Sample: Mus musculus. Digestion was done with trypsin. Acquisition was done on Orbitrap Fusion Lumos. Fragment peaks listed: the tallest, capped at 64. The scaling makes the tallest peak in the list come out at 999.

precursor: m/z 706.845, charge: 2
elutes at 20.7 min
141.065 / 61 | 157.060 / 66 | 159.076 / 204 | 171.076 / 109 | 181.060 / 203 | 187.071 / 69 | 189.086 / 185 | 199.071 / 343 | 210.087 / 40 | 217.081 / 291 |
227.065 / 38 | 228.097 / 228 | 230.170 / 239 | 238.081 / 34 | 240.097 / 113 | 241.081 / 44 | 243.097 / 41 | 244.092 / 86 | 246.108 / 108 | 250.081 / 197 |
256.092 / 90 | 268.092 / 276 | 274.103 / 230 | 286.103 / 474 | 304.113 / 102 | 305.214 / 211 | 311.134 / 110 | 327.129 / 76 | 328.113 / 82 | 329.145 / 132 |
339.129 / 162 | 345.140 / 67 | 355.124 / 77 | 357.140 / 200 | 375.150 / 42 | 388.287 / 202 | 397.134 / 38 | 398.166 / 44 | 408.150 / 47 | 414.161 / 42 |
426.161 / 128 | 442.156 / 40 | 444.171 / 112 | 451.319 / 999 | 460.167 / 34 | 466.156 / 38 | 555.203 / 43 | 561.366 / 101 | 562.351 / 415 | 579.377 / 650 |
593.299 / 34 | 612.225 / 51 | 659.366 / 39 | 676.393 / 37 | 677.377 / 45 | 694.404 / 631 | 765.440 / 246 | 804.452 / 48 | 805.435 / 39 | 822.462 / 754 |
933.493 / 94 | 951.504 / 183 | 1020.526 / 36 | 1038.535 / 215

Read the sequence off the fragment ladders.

Neutral mass 1411.675 Da (precursor m/z 706.845, 2+).

Reading the y ions from the C-terminus, with water plus a proton (19.018) as the start:
y1 451.319: +432.301 = K(+304.21)
y2 579.377: +128.058 = Q
y3 694.404: +115.027 = D
y4 765.440: +71.036 = A
y5 822.462: +57.022 = G
y6 951.504: +129.042 = E
y7 1038.535: +87.031 = S
Gap between the last y ion and the whole peptide (MH+): 374.15 = an unassigned stretch

Stepping through the b ions from the N-terminus, beginning from a proton (1.007):
b2 217.081: +216.074 = a gap (could be D + T, or E + S, in either order)
b3 304.113: +87.032 = S
b4 375.150: +71.037 = A

Partial sequence: {216.074}SASEGADQK(tmtpro).

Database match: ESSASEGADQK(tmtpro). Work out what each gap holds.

216.074 Da is ES, whose residues add up to 216.075.
The whole peptide comes to 1411.675 Da, against 1411.675 measured.

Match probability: 99%
Fragment ions: 141.065 int(SA-H2O), 159.076 int(SA), 187.071 int(EG), 189.086 a2, 199.071 b2-H2O, 217.081 b2, 228.097 int(SSA-H2O), 244.092 int(DQ), 246.108 int(SSA), 256.092 int(SEG-H2O), 274.103 int(SEG), 286.103 b3-H2O, 304.113 b3, 305.214 tag ion, 345.140 int(ASEG), 357.140 b4-H2O, 375.150 b4, 444.171 b5-H2O, 451.319 y1, 561.366 y2-H2O, 562.351 y2-NH3, 579.377 y2, 676.393 y3-H2O, 677.377 y3-NH3, 694.404 y3, 765.440 y4, 804.452 y5-H2O, 805.435 y5-NH3, 822.462 y5, 933.493 y6-H2O, 951.504 y6, 1020.526 y7-H2O, 1038.535 y7